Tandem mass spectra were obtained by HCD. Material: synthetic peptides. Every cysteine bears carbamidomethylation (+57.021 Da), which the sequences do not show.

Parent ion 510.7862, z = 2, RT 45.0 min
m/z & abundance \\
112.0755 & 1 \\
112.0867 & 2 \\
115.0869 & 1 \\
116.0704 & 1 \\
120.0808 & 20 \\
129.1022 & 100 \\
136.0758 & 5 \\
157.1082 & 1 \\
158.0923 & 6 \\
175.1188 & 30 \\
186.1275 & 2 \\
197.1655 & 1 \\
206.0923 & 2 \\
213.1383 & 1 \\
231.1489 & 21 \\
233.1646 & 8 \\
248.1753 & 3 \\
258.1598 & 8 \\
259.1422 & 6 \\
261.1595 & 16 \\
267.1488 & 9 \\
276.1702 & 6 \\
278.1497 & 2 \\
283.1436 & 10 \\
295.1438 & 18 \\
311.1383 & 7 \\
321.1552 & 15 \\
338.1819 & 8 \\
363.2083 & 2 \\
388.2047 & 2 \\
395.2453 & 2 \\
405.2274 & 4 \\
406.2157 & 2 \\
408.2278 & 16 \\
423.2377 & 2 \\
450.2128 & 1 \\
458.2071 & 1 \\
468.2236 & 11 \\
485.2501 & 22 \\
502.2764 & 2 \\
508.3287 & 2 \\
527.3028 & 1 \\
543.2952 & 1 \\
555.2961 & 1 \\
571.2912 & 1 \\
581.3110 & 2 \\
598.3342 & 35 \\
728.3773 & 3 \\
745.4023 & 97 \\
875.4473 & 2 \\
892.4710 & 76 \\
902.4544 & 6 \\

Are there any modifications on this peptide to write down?
None.

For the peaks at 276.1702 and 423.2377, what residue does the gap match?
With a residue mass of 147.0684, phenylalanine (F) matches the gap of 147.0675.

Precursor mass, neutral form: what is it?
1019.558 Da, the result of (m/z minus 1.00728) times 2.

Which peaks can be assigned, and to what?
175.1188 = y1 +R | 338.1819 = y2 +Y | 485.2501 = y3 +F | 598.3342 = y4 +L | 745.4023 = y5 +F | 892.4710 = y6 +F | 276.1702 = b2 +KF | 423.2377 = b3 +F | 157.1082 = y1-H2O | 158.0923 = y1-NH3 | 321.1552 = y2-NH3 | 468.2236 = y3-NH3 | 581.3110 = y4-NH3 | 728.3773 = y5-NH3 | 875.4473 = y6-NH3 | 258.1598 = b2-H2O | 259.1422 = b2-NH3 | 405.2274 = b3-H2O | 406.2157 = b3-NH3 | 248.1753 = a2 | 395.2453 = a3 | 502.2764 = prec-NH3++ | 233.1646 = internal FL-CO | 261.1595 = internal FL | 267.1488 = internal FF-CO | 283.1436 = internal FY-CO | 295.1438 = internal FF | 311.1383 = internal FY | 408.2278 = internal FFL | 555.2961 = internal FFLF | 571.2912 = internal FLFY | 112.0867 = R-NH3 immonium | 120.0808 = F immonium | 136.0758 = Y immonium

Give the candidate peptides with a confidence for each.
KFFLFYR - 99%

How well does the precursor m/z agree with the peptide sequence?
Against the calculated m/z of 510.7869, the error is -1.4 ppm.

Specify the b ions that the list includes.
b2 and b3.